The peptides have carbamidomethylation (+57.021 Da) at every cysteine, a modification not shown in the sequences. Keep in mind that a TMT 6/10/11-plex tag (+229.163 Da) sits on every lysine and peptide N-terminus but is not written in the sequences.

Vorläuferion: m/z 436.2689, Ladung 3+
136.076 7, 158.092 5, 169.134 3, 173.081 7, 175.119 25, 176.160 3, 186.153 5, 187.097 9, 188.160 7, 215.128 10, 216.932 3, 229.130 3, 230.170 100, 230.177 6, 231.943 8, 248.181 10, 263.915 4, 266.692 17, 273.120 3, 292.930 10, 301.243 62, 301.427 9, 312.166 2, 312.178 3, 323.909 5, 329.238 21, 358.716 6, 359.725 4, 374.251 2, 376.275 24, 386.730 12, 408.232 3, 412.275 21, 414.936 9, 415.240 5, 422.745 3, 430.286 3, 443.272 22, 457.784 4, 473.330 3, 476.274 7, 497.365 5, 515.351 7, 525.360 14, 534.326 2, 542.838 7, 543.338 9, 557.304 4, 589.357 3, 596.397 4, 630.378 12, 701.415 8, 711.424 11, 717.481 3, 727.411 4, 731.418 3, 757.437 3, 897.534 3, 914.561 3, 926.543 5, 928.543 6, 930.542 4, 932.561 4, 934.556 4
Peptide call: VM(+15.99)LADRK 98%
Modified residues: oxidation on M2 | Chemical formula: C51[13C]8H105N13[15N]2O15S | Precursor mass error: +0.3 ppm | Protein: Protein kinase C alpha type (Prkca, P20444) | Neutral mass: 1305.785 Da | Residues the ladder does not order: A4-D5
Assignments: 230.170 = cleaved tag; 301.243 = a1; 376.275 = y1; 329.238 = b1; 412.275 = b2-CH4SO; 266.692 = y2++; 525.360 = b3-CH4SO; 630.378 = y3-NH3; 711.424 = b5-CH4SO; 414.936 = p-CH4SO+++; 701.415 = y4-NH3; 515.351 = y2-NH3; 476.274 = b2; 596.397 = b4-CH4SO; 359.725 = y4++; 589.357 = b3; 914.561 = y6-CH4SO

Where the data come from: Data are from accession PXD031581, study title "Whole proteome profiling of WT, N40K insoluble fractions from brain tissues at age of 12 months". Source species: Mus musculus. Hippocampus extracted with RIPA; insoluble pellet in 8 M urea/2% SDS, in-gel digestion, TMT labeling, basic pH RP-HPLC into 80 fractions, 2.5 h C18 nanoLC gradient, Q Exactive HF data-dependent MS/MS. The digest was prepared with trypsin. Mass spectrometer Q Exactive HF, fragmentation HCD.